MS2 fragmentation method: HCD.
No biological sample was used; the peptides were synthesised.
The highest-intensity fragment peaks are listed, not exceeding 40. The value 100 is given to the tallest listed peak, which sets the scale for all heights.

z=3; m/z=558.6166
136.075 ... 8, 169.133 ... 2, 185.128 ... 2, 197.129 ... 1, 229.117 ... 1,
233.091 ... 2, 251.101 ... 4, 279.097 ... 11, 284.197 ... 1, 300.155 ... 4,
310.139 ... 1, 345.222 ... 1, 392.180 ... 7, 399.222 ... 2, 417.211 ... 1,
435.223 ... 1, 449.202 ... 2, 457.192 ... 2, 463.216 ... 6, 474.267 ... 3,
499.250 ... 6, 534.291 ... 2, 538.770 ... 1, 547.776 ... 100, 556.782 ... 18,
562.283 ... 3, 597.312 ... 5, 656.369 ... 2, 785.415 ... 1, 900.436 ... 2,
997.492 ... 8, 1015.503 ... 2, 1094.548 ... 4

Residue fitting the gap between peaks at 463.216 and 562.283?
The observed gap, 99.067, agrees with the residue mass of valine (V), 99.068.

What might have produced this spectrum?
YDLAVPPDETVEGLR (confidence 0.99)

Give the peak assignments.
136.075  immonium Y
169.133  int(VP-CO)
185.128  int(LA)
197.129  int(VP)
229.117  int(DL)
251.101  a2
279.097  b2
284.197  int(LAV)
300.155  int(DLA)
310.139  int(PPD)
345.222  y3
392.180  b3
399.222  int(DLAV)
435.223  a4
463.216  b4
474.267  y4
499.250  y9-H2O(2+)
534.291  a5
547.776  y10-H2O(2+)
556.782  y10(2+)
562.283  b5
597.312  y11-H2O(2+)
656.369  y6-H2O
785.415  y7-H2O
900.436  y8-H2O
997.492  y9-H2O
1015.503  y9
1094.548  y10-H2O